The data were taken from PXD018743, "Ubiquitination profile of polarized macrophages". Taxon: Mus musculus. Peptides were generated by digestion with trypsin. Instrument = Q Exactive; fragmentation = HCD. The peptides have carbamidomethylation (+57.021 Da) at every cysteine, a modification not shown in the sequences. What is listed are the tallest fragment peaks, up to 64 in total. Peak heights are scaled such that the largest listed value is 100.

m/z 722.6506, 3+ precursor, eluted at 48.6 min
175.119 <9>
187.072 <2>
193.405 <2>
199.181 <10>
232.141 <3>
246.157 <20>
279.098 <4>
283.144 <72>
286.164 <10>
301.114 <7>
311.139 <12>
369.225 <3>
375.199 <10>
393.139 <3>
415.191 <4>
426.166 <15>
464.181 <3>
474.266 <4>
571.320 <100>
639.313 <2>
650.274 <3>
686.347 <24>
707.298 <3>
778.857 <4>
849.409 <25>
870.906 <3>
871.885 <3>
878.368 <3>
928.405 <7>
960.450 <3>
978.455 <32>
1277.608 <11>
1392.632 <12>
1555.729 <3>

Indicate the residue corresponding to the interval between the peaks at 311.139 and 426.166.
Subtraction gives 115.027, which matches the residue mass of aspartate (D) (115.027).

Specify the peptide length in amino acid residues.
Its length is 17 residues.

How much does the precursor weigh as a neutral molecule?
2164.930 Da, i.e. (m/z − 1.00728) × 3.

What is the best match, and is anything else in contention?
FYDANYDGK(gg)EYDPVEAR (confident)

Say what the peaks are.
m/z 175.119: y1
m/z 187.072: internal-DA
m/z 246.157: y2
m/z 279.098: internal-YD
m/z 283.144: a2
m/z 286.164: y5++
m/z 301.114: internal-DAN
m/z 311.139: b2
m/z 375.199: y3
m/z 393.139: internal-NYD
m/z 415.191: internal-DGK(gg)
m/z 426.166: b3
m/z 464.181: internal-YDAN
m/z 474.266: y4
m/z 571.320: y5
m/z 639.313: y10++
m/z 650.274: b10-H2O++
m/z 686.347: y6
m/z 849.409: y7
m/z 870.906: y14++
m/z 928.405: y15++
m/z 960.450: y8-H2O
m/z 978.455: y8
m/z 1277.608: y10
m/z 1392.632: y11

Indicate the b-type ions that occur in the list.
b2 and b3.